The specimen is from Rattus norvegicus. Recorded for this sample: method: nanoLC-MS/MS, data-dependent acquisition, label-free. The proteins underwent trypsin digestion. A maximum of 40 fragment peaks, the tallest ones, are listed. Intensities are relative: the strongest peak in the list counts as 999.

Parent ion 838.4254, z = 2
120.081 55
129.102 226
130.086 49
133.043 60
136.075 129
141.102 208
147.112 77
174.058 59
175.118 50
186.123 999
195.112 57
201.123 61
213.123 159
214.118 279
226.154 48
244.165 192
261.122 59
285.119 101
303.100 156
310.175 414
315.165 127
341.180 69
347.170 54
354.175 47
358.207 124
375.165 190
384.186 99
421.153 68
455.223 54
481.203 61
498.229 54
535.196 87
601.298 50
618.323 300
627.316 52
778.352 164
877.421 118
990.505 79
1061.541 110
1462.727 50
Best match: [Carbamidomethyl]-GVTGGSVAIVC[Carbamidomethyl]PYNPK (0.70)
Precursor neutral mass: 1674.836 Da
Fragment annotation:
129.102	y1-H2O
130.086	y1-NH3
133.043	C(cam) immonium
136.075	Y immonium
147.112	y1
186.123	a2
201.123	int(VT)
214.118	b2
226.154	y2-H2O
244.165	y2
261.122	int(PY)
315.165	b3
341.180	y3-NH3
354.175	b4-H2O
358.207	y3
375.165	int(PYN)
421.153	int(C[Carbamidomethyl]PY)
498.229	b6-H2O
535.196	int(C[Carbamidomethyl]PYN)
601.298	y5-NH3
618.323	y5
778.352	y6
877.421	y7
990.505	y8
1061.541	y9
1462.727	y14